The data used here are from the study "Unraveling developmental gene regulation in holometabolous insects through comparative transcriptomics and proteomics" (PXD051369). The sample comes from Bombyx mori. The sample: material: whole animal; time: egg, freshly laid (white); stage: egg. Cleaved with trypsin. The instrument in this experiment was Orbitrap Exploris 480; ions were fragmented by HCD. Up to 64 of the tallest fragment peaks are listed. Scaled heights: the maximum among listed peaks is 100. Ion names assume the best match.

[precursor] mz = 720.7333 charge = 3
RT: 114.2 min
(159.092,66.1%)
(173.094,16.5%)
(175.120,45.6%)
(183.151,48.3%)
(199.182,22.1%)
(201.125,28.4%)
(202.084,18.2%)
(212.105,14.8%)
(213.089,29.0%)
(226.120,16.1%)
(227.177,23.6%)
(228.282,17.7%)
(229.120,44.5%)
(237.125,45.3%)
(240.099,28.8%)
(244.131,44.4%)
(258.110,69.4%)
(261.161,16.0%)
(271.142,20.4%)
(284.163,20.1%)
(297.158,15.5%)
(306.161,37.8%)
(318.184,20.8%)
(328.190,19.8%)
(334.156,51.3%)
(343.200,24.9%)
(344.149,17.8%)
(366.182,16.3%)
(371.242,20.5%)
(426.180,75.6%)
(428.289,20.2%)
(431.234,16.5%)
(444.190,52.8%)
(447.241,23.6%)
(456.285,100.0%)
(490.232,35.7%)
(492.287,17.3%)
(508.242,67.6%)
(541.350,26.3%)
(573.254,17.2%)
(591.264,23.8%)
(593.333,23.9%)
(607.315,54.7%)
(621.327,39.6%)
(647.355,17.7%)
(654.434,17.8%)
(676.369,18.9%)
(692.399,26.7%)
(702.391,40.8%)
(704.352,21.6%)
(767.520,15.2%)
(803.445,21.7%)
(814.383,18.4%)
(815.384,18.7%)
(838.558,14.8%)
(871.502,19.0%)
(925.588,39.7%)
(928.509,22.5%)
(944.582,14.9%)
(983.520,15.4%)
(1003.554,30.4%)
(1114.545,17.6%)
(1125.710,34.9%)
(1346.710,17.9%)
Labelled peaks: 702.391 y(6); 803.445 y(7); 1003.554 y(9); 1346.710 y(12); 271.142 b(3)
Proposed sequence: AAQFGLILDDISITHLTFGK - fairly high, 90%
Precursor error: +7.1 ppm; Share of listed intensity explained: 7%; Cleavages seen: 5 of 19; Protein match: Prohibitin (692987, Q2F5J2); Residues: 158-177; Organism: Bombyx mori; Precursor neutral mass: 2159.178 Da; Residues the ladder does not order: A1-Q3, F4-L8, D9-I11, S12-I13, H15-K20